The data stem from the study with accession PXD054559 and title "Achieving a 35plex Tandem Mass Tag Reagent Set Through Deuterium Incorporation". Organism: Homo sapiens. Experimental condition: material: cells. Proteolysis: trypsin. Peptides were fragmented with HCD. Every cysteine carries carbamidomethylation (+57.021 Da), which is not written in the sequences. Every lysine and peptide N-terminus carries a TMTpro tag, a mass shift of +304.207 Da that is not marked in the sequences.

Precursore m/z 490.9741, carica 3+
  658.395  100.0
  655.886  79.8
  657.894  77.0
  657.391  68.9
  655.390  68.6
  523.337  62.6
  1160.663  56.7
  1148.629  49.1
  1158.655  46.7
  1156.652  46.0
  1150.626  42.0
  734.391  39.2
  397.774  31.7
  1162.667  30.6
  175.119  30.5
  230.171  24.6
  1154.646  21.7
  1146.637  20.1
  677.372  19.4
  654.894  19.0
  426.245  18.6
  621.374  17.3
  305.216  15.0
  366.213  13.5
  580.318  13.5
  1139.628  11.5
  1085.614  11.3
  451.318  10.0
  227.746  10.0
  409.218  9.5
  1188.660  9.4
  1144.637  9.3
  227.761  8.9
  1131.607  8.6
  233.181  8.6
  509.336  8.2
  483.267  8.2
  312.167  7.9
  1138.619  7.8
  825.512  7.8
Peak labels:
mz,ion
175.119,y1 +R
426.245,y4 +PPG
483.267,y5 +G
580.318,y6 +P
677.372,y7 +P
734.391,y8 +G
397.774,b2++ +KG
523.337,b5++ +PPG
312.167,y3-NH3
409.218,y4-NH3
305.216,cleaved tag
Best match: KGPPGPPGR
Estimated confidence: firm
Could also be: n/a
Precursor error: +2.8 ppm | Matched intensity: 22% | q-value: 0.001 | Source protein: Coiled-coil and C2 domain-containing protein 1A (CC2D1A, Q6P1N0) | Location: 5-13 | Observed mass: 1469.900 Da | Order taken from the database: P6-G8